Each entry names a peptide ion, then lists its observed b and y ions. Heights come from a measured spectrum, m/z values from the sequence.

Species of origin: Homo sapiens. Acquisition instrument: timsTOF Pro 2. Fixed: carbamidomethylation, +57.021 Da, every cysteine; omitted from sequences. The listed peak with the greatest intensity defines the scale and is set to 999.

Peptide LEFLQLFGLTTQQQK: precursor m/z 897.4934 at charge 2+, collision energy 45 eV
390.202	923	b3
403.230	839	y3
503.286	739	b4
531.289	503	y4
631.345	557	b5
632.336	694	y5
733.384	770	y6
744.429	999	b6
846.468	625	y7
891.497	869	b7
903.489	420	y8
1050.558	724	y9
1163.642	717	y10

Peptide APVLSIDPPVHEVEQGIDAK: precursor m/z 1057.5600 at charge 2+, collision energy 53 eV
381.250	849	b4
581.366	999	b6
631.341	639	y6
696.393	949	b7
1418.727	440	y13
1483.779	789	b14

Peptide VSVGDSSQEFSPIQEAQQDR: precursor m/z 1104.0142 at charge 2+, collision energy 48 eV
617.300	838	y5
746.343	620	y6
874.401	758	y7
889.390	586	b9
1036.458	138	b10
1084.538	666	y9
1123.490	987	b11
1171.570	999	y10
1318.639	448	y11
1461.686	207	b14
1661.765	838	b16

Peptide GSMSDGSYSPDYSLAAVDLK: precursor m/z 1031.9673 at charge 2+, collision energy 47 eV
474.292	558	y4
478.160	503	b5
535.182	847	b6
545.329	917	y5
729.451	344	y7
785.277	999	b8
816.483	407	y8
872.309	579	b9
979.546	758	y9
1191.626	448	y11
1278.658	172	y12

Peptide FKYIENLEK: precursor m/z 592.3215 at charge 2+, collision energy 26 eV
276.155	367	y2
276.171	387	b2
439.234	198	b3
503.282	122	y4
552.318	224	b4
632.325	999	y5
681.361	254	b5
745.409	418	y6
908.472	102	y7
908.488	108	b7
1037.530	203	b8